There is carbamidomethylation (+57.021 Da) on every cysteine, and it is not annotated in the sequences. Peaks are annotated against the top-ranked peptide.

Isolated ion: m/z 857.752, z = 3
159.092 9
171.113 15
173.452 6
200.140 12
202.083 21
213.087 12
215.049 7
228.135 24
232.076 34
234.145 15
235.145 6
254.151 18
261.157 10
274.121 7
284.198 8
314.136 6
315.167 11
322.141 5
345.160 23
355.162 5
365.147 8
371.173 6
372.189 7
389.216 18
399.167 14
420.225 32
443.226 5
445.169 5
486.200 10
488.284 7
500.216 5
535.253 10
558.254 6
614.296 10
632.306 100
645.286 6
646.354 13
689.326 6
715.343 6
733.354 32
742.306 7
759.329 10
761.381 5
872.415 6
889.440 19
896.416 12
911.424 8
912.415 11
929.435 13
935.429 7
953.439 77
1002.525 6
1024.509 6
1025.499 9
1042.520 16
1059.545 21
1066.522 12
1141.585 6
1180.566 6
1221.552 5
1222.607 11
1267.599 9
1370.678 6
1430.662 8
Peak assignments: y2 234.145, y3 420.225, y4 535.253, y5 632.306, y6 733.354, y7 896.416, y8 953.439, y9 1066.522, y10 1180.566, y11 1267.599, y12 1430.662, b2 171.113, b3 284.198, b10 929.435, b11 1042.520, b12 1141.585, y5-H2O 614.296, y6-H2O 715.343, y8-H2O 935.429, b10-H2O 911.424, b10-NH3 912.415, b11-H2O 1024.509, b11-NH3 1025.499, internal IN-CO 200.140, internal NS 202.083, internal PD 213.087, internal IN 228.135, internal WS 274.121, internal TPD 314.136, internal INS 315.167, internal GYT 322.141, internal YSN 365.147, internal SNIG 372.189, internal PDW 399.167, internal PDWS 486.200, internal TPDW 500.216, imm W 159.092
Leading candidate: GIINSDGASNIVYSNIGYTPDWSK
Confidence: confident
Modifications: none
Calculated mass: 2570.2289 Da
Matched intensity: 68%
Bond coverage: 15 of 23
Protein match: Autotransporter domain-containing protein (HMPREF0397_1414, D5RDX9)
Position in protein: 530-553
Taxon: Fusobacterium nucleatum
Precursor neutral mass: 2570.234 Da
Order not shown by the fragments: G1-I2, N4-N10, S23-K24
Probably co-isolated: ACLFYGLGADGTVGANK, charge 2, m/z 857.42; its peaks: b2 232.076, y2 261.157, b3 345.160, y4 389.216, y5 488.284, y7 646.354, y8 761.381, y10 889.440, y11 1002.525, y12 1059.545, y13 1222.607

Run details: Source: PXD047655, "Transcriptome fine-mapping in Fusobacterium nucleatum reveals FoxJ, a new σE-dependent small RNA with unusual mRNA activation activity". This sample is of Fusobacterium nucleatum subsp. nucleatum ATCC 23726 origin. Recorded for this sample: strain: ATCC 23726; material: cells; genome: NZ_CP028109.1. Digestion: trypsin. The instrument in this experiment was Orbitrap Fusion; ions were fragmented by HCD.